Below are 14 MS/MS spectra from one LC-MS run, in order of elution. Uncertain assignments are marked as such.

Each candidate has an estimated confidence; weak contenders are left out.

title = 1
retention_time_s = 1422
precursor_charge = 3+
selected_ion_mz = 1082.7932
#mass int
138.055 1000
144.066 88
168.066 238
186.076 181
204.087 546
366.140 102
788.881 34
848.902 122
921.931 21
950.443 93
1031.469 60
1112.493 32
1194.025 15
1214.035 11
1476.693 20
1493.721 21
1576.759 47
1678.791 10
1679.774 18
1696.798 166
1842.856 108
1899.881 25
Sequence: unassigned
Neutral mass: 3245.358 Da

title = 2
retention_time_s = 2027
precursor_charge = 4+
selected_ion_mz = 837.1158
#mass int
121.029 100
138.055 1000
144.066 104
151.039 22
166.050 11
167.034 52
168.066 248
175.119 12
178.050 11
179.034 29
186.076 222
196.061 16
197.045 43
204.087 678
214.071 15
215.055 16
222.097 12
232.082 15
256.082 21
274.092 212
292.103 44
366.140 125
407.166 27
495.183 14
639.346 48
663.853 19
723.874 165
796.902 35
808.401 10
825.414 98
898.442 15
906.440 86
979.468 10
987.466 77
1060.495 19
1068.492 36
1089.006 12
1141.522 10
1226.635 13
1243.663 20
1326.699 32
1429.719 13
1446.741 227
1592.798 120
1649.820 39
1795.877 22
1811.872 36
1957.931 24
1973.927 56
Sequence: (+304.21)-AN(+2100.76)DTSYIR selected as M+1, probability 0.90
Molecular formula: C128[13C]7H219N19[15N]2O75
Taxon: Homo sapiens
Neutral mass: 3344.434 Da (M+1 peak)
Matched peaks: 138.055 ox HexNAc fragment | 144.066 ox HexNAc fragment | 168.066 ox HexNAc-2H2O | 175.119 y1 | 186.076 ox HexNAc-H2O | 204.087 ox HexNAc | 274.092 ox NeuAc-H2O | 292.103 ox NeuAc | 366.140 ox HexHexNAc | 639.346 y5 | 723.874 Y1++ | 796.902 Y1+Fuc++ | 825.414 Y2++ | 898.442 Y2+Fuc++ | 906.440 Y3++ | 987.466 Y4++ | 1068.492 Y5++ | 1243.663 Y0 | 1446.741 Y1 | 1592.798 Y1+Fuc | 1649.820 Y2 | 1795.877 Y2+Fuc | 1811.872 Y3 | 1973.927 Y4

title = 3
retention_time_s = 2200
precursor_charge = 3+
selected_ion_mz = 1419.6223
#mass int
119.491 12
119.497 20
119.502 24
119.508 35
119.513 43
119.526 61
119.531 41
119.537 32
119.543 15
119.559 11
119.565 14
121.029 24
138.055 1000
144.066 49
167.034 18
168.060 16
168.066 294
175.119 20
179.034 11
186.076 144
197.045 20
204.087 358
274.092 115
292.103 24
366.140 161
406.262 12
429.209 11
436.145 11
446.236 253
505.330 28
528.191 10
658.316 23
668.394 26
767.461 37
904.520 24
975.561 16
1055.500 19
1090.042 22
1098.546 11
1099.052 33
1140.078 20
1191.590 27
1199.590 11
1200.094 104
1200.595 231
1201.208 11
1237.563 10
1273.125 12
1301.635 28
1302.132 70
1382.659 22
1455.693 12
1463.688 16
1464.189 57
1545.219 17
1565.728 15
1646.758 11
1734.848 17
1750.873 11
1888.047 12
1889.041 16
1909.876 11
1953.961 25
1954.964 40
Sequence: (+304.21)-TVYVHAN(+2059.73)QTGYPDPSSR selected as M+1, probability 0.90
Molecular formula: C169[13C]7H276N30[15N]2O88
Taxon: Homo sapiens
Neutral mass: 4255.845 Da (M+1 peak)
Matched peaks: 138.055 ox HexNAc fragment | 144.066 ox HexNAc fragment | 168.066 ox HexNAc-2H2O | 175.119 y1 | 186.076 ox HexNAc-H2O | 204.087 ox HexNAc | 274.092 ox NeuAc-H2O | 292.103 ox NeuAc | 366.140 ox HexHexNAc | 406.262 b1 | 429.209 y4-NH3 | 446.236 y4 | 505.330 b2 | 528.191 ox Hex2HexNAc | 658.316 y6 | 668.394 b3 | 767.461 b4 | 904.520 b5 | 975.561 b6 | 1098.546 Y0++ | 1099.052 Y0++ isotope | 1200.094 Y1++ | 1200.595 Y1++ isotope | 1273.125 Y1+Fuc++ | 1301.635 Y2++ | 1302.132 Y2++ isotope | 1382.659 Y3++ | 1463.688 Y4++ | 1464.189 Y4++ isotope | 1750.873 b13

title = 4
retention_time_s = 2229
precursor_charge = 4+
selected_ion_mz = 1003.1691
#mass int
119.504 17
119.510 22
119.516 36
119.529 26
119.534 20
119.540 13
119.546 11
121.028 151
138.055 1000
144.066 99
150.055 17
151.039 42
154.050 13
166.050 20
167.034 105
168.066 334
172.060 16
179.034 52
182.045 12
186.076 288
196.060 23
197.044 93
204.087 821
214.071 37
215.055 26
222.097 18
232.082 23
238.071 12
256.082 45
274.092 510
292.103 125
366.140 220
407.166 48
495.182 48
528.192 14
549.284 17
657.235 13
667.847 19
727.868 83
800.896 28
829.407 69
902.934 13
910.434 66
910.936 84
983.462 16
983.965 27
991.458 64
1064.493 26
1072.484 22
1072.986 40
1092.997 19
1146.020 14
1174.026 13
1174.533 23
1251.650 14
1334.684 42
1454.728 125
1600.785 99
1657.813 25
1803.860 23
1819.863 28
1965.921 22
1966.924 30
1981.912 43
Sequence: no reliable match
Neutral mass: 4008.647 Da

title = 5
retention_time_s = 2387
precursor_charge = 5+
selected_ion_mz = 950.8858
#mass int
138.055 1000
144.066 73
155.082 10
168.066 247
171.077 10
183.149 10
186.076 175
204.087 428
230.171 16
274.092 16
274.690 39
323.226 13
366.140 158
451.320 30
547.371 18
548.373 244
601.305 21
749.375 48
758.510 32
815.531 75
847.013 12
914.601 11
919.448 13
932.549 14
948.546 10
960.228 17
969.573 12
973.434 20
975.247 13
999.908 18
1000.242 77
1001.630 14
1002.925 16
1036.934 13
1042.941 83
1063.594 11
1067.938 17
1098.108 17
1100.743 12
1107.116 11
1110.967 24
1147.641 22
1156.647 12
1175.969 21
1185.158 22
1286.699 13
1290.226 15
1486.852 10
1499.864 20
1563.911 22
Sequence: (+304.21)-K(+304.21)LHINHNN(+1825.66)LTESVGPLPK(+304.21) selected as M+1, probability 0.90
Molecular formula: C183[13C]21H337N35[15N]6O85
Taxon: Homo sapiens
Neutral mass: 4749.393 Da (M+1 peak)
Matched peaks: 138.055 ox HexNAc fragment | 144.066 ox HexNAc fragment | 155.082 internal GP | 168.066 ox HexNAc-2H2O | 186.076 ox HexNAc-H2O | 204.087 ox HexNAc | 274.690 y2++ | 366.140 ox HexHexNAc | 451.320 y1 | 548.373 y2 | 758.510 y4 | 815.531 y5 | 847.013 b9++ | 914.601 y6 | 975.247 Y0+++ | 1001.630 y7 | 1042.941 Y1+++ | 1100.743 b4 | 1563.911 Y1++

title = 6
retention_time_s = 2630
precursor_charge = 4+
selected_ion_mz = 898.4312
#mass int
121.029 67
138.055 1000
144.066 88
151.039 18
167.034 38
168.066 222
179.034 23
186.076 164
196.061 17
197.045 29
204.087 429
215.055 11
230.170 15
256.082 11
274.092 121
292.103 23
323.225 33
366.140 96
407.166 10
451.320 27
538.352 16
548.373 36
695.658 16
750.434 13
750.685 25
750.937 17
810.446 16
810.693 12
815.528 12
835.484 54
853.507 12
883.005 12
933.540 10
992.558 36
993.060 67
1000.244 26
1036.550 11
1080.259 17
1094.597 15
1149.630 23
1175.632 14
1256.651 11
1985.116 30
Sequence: unknown
Neutral mass: 3589.696 Da

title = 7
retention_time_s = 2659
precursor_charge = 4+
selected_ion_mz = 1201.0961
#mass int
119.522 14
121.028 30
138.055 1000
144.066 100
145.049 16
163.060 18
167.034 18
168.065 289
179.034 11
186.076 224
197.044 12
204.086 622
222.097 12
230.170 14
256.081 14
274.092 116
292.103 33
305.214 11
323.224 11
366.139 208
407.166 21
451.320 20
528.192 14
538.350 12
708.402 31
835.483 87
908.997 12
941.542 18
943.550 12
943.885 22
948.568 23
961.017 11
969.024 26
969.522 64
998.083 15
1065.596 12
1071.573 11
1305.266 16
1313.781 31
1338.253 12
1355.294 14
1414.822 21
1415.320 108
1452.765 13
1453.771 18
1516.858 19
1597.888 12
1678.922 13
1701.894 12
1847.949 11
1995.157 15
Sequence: (+304.21)-TQLAK(+304.21)NETLALPAESK(+304.21), glycosylated (about 2175 Da of glycan, composition uncertain), probability 0.90
Neutral mass: 4800.355 Da
Matched peaks: 138.055 ox HexNAc fragment | 144.066 ox HexNAc fragment | 168.065 ox HexNAc-2H2O | 186.076 ox HexNAc-H2O | 204.086 ox HexNAc | 305.214 whole tag | 366.139 ox HexHexNAc | 451.320 y1 | 528.192 ox Hex2HexNAc | 538.350 y2 | 835.483 y5 | 943.885 Y1+++ | 948.568 y6 | 1065.596 Y3+++ | 1313.781 Y0++ | 1415.320 Y1++ | 1516.858 Y2++ | 1597.888 Y3++ | 1678.922 Y4++

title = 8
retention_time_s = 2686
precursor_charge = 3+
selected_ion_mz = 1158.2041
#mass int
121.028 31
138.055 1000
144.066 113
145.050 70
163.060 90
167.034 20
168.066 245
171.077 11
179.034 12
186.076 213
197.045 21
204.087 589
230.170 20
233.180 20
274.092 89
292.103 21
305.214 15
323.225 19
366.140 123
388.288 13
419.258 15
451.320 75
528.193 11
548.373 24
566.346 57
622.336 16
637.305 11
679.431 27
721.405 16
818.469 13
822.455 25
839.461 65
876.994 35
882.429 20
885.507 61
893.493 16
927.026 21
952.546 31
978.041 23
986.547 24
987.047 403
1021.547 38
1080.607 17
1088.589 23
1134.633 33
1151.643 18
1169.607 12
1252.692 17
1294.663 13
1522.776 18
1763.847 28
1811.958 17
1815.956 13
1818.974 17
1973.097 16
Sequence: (+304.21)-NVTAQIC(+57.02)IDK(+304.21) carrying about 1703 Da of N-glycan of unsettled composition, probability 0.90
Neutral mass: 3471.590 Da
Matched peaks: 138.055 ox HexNAc fragment | 144.066 ox HexNAc fragment | 168.066 ox HexNAc-2H2O | 186.076 ox HexNAc-H2O | 204.087 ox HexNAc | 305.214 whole tag | 366.140 ox HexHexNAc | 419.258 b1 | 451.320 y1 | 528.193 ox Hex2HexNAc | 566.346 y2 | 679.431 y3 | 818.469 b5 | 839.461 y4 | 885.507 Y0++ | 952.546 y5 | 987.047 Y1++ | 1080.607 y6 | 1088.589 Y2++ | 1151.643 y7 | 1169.607 Y3++ | 1252.692 y8 | 1973.097 Y1

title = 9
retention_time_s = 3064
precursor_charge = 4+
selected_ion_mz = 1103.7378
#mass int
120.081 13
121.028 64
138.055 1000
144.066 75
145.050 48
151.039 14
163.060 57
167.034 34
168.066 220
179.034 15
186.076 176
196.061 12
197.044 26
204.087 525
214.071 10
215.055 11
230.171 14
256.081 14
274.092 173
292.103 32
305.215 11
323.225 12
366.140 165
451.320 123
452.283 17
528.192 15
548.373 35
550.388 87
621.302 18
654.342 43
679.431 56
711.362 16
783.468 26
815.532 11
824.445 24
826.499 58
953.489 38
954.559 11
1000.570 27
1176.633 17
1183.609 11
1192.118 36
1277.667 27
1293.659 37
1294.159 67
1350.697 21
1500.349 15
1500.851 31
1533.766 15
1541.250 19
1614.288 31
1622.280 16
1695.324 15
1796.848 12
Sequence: (+304.21)-FSDGLESNSSTQFEVK(+304.21) carrying about 2029 Da of N-glycan of unsettled composition, probability 0.90
Neutral mass: 4410.922 Da
Matched peaks: 120.081 imm(F) | 138.055 ox HexNAc fragment | 144.066 ox HexNAc fragment | 168.066 ox HexNAc-2H2O | 186.076 ox HexNAc-H2O | 204.087 ox HexNAc | 305.215 whole tag | 366.140 ox HexHexNAc | 451.320 y1 | 452.283 b1 | 528.192 ox Hex2HexNAc | 550.388 y2 | 654.342 b3 | 679.431 y3 | 711.362 b4 | 824.445 b5 | 826.499 y4 | 953.489 b6 | 954.559 y5 | 1192.118 Y0++ | 1293.659 Y1++ | 1294.159 Y1++ isotope

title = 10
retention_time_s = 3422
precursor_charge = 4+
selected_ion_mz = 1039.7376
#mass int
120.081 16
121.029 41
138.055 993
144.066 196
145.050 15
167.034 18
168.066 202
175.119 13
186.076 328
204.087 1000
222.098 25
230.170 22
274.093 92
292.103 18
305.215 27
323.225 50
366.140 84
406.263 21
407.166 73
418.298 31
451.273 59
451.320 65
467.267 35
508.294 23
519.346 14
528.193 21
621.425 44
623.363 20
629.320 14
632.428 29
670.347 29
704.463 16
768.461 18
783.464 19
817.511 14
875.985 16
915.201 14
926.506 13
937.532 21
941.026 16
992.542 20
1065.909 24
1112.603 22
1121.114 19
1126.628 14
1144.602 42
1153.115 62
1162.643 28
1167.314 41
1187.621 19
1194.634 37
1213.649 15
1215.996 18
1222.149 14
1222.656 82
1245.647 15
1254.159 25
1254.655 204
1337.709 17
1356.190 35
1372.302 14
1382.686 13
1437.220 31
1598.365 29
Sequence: (+304.21)-TLLNASC(+57.02)DNMLM(+15.99)GIK(+304.21) carrying about 1851 Da of N-glycan of unsettled composition, probability 0.90
Neutral mass: 4154.921 Da
Matched peaks: 138.055 ox HexNAc fragment | 144.066 ox HexNAc fragment | 168.066 ox HexNAc-2H2O | 186.076 ox HexNAc-H2O | 204.087 ox HexNAc | 305.215 whole tag | 366.140 ox HexHexNAc | 406.263 b1 | 451.320 y1 | 519.346 b2 | 528.193 ox Hex2HexNAc | 621.425 y3 | 632.428 b3 | 704.463 y4-CH4SO | 768.461 y4 | 817.511 b5 | 1126.628 y7 | 1153.115 Y0++ | 1254.655 Y1++ | 1356.190 Y2++ | 1437.220 Y3++

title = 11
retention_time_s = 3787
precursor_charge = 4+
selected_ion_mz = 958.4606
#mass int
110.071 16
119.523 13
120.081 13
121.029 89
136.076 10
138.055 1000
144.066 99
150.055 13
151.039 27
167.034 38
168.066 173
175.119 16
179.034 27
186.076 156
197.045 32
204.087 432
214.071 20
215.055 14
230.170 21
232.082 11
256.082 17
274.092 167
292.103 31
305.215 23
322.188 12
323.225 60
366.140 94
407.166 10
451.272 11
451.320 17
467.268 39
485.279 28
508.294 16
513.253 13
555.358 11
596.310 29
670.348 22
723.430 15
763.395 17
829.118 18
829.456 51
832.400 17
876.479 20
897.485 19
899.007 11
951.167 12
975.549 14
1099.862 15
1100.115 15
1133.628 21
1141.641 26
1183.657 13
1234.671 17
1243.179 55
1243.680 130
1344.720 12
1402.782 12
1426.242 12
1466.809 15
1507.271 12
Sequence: (+304.21)-NSFN(+1548.54)ISNLLVLHLSHNR, probability 0.90
Molecular formula: C154[13C]7H261N33[15N]2O71
Taxon: Homo sapiens
Neutral mass: 3829.813 Da
Matched peaks: 110.071 imm(H) | 120.081 imm(F) | 138.055 ox HexNAc fragment | 144.066 ox HexNAc fragment | 168.066 ox HexNAc-2H2O | 175.119 y1 | 186.076 ox HexNAc-H2O | 204.087 ox HexNAc | 274.092 ox NeuAc-H2O | 292.103 ox NeuAc | 305.215 whole tag | 366.140 ox HexHexNAc | 513.253 y4 | 763.395 y6 | 829.118 Y1+++ | 829.456 Y1+++ isotope | 876.479 y7 | 975.549 y8 | 1141.641 Y0++ | 1243.179 Y1++ | 1243.680 Y1++ isotope | 1344.720 Y2++ | 1402.782 y12

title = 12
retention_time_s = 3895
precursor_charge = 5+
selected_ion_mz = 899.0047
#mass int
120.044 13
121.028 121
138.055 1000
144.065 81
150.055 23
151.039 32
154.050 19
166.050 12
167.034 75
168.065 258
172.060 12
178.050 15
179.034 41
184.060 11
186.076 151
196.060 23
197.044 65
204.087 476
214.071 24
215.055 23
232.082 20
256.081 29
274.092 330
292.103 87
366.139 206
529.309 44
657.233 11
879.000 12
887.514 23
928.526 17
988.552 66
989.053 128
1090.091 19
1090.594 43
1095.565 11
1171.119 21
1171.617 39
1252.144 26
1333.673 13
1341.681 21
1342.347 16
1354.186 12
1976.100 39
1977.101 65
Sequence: unknown
Neutral mass: 4489.987 Da

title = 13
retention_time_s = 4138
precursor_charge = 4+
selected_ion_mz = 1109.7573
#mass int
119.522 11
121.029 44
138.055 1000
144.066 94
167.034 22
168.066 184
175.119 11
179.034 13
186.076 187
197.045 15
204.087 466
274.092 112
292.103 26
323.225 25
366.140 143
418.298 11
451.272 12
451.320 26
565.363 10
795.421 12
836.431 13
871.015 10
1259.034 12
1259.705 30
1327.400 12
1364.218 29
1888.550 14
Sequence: no peptide assigned
Neutral mass: 4435.000 Da

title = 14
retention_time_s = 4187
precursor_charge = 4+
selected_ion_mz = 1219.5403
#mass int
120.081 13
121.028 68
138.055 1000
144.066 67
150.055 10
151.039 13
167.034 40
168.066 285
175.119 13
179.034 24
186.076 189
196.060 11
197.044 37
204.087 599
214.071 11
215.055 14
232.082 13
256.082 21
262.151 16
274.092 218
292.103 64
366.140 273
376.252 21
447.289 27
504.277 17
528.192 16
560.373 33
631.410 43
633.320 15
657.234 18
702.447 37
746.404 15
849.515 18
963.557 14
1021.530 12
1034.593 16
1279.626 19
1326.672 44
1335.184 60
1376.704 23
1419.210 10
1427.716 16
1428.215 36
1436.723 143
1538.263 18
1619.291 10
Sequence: (+304.21)-AALAAFNAQNN(+2204.77)GSNFQLEEISR selected as M+1, probability 0.90
Molecular formula: C193[13C]7H318N38[15N]2O99
Taxon: Homo sapiens
Neutral mass: 4874.132 Da (M+1 peak)
Matched peaks: 120.081 imm(F) | 138.055 ox HexNAc fragment | 144.066 ox HexNAc fragment | 168.066 ox HexNAc-2H2O | 175.119 y1 | 186.076 ox HexNAc-H2O | 204.087 ox HexNAc | 262.151 y2 | 274.092 ox NeuAc-H2O | 292.103 ox NeuAc | 366.140 ox HexHexNAc | 376.252 b1 | 447.289 b2 | 504.277 y4 | 528.192 ox Hex2HexNAc | 560.373 b3 | 631.410 b4 | 633.320 y5 | 657.234 ox HexHexNAcNeuAc | 702.447 b5 | 746.404 y6 | 849.515 b6 | 963.557 b7 | 1021.530 y8 | 1034.593 b8 | 1279.626 y11 | 1335.184 Y0++ | 1436.723 Y1++ | 1538.263 Y2++ | 1619.291 Y3++

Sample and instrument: Organism(s): Homo sapiens. Guanidine HCl extracts of valve leaflets; reduction, alkylation, trypsin/LysC digestion, C18 cleanup, TMTpro 16plex labelling, HILIC-Z glycopeptide enrichment into 16 fractions; nanoLC C18 on Orbitrap Ascend with HCD-alt-EThcD. Experimental condition: material: aortic valve leaflet; extract: guanidine HCl extract, glycopeptide enriched (HILIC-Z); multiplexed groups: control valve, noncalcified and calcified regions of diseased valve, pooled reference. Proteolysis: trypsin. The instrument in this experiment was Orbitrap Ascend; ions were fragmented by HCD.